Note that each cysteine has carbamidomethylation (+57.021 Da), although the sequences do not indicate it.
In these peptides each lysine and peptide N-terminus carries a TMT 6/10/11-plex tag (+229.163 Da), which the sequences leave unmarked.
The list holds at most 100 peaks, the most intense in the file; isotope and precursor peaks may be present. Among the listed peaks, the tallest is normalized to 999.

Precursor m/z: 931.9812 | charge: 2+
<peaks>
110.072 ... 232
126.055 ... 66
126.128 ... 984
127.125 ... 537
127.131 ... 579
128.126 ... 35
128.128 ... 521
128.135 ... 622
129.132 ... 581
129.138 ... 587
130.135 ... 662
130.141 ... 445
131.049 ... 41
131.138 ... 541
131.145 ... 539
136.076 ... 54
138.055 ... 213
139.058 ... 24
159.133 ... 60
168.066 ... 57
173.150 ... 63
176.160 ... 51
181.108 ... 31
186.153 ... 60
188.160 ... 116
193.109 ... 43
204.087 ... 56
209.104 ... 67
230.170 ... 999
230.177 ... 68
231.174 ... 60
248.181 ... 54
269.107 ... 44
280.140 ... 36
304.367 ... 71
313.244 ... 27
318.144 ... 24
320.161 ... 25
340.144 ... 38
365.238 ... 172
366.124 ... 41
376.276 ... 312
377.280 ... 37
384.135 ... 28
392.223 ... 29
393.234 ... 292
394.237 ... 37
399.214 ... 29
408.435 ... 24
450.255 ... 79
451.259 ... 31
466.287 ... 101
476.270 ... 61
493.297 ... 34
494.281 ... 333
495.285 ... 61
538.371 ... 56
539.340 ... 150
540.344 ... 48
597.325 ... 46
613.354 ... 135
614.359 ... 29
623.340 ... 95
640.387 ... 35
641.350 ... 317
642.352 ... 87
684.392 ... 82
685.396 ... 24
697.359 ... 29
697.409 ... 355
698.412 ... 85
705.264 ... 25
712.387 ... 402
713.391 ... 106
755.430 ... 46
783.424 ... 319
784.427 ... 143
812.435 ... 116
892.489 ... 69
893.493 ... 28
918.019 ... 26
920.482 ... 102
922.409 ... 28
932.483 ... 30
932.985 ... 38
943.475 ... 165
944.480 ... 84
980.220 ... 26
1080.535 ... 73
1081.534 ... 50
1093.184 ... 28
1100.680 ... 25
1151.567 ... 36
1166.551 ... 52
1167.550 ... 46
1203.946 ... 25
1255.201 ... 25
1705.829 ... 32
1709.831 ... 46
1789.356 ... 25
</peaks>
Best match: YTFAAHMDGTYK, 99%
Chemical formula: C80[13C]8H129N17[15N]2O23S; Explained intensity: 87%; Bonds covered: 11 of 11; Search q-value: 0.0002; Protein: Transmembrane emp24 domain-containing protein 2 (TMED2, Q15363); Precursor neutral mass: 1861.948 Da
Ion assignments:
ion	m/z
Imm-H	110.07
reporter ion	126.13
reporter ion	127.13
reporter ion	127.13
reporter ion	128.13
reporter ion	128.13
reporter ion	128.14
reporter ion	129.13
reporter ion	129.14
reporter ion	130.14
reporter ion	130.14
reporter ion	131.14
reporter ion	131.15
Imm-Y	136.08
internal AH-CO	181.11
internal AH	209.10
cleaved tag	230.17
cleaved tag isotope	231.17
internal HM	269.11
internal AAH	280.14
internal TFA	320.16
internal AHM	340.14
a1	365.24
y1	376.28
y1 isotope	377.28
internal HMD	384.14
b1	393.23
b1 isotope	394.24
a2	466.29
b2-H2O	476.27
b2	494.28
b2 isotope	495.29
y2	539.34
y2 isotope	540.34
a3	613.35
a3 isotope	614.36
b3-H2O	623.34
y3	640.39
b3	641.35
b3 isotope	642.35
a4	684.39
a4 isotope	685.40
y4	697.41
y4 isotope	698.41
b4	712.39
b4 isotope	713.39
a5	755.43
b5	783.42
b5 isotope	784.43
y5	812.44
a6	892.49
a6 isotope	893.49
b6	920.48
y6	943.48
y6 isotope	944.48
y7	1080.54
y7 isotope	1081.53
y8	1151.57
b8	1166.55
b8 isotope	1167.55

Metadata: In terms of species, the sample is from Homo sapiens. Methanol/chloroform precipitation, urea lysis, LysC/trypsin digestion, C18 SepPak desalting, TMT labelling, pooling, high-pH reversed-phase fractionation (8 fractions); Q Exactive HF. Sample details: run type: fraction series; material: cells; fraction: 6. The protease here was trypsin. Run on Q Exactive HF, fragmented with HCD.